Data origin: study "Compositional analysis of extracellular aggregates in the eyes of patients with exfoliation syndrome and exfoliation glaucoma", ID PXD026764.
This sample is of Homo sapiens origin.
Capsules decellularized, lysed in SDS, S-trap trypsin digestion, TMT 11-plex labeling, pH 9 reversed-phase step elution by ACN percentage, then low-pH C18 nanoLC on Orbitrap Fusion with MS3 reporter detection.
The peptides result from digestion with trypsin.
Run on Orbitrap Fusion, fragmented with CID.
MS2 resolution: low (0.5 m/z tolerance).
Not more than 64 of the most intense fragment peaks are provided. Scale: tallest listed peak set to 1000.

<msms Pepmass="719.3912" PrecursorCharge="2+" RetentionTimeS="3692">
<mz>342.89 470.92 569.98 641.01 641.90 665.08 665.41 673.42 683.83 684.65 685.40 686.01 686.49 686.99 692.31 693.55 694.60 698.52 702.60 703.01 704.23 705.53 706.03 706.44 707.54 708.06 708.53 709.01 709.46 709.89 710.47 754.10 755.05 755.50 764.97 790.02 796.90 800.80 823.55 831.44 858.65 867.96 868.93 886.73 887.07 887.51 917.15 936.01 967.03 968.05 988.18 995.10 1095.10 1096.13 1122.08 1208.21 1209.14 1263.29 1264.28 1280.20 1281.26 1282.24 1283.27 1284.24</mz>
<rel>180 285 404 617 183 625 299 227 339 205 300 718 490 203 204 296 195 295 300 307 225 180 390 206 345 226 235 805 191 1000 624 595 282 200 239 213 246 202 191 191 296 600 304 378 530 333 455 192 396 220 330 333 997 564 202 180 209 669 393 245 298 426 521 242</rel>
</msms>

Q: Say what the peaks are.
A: 683.83 -> y5, 796.90 -> y6, 867.96 -> y7, 967.03 -> y8, 1095.10 -> y10, 342.89 -> b1, 470.92 -> b3, 569.98 -> b4, 641.01 -> b5, 754.10 -> b6, 917.15 -> b7, 988.18 -> b8, 1263.29 -> b10, 709.89 -> p-H2O^2, 641.90 -> b5 iso1, 755.05 -> b6 iso1, 868.93 -> y7 iso1, 968.05 -> y8 iso1, 1096.13 -> y10 iso1, 1264.28 -> b10 iso1

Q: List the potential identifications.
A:
1) (+229.16)-LGAVALYAC(+57.02)DR (very high)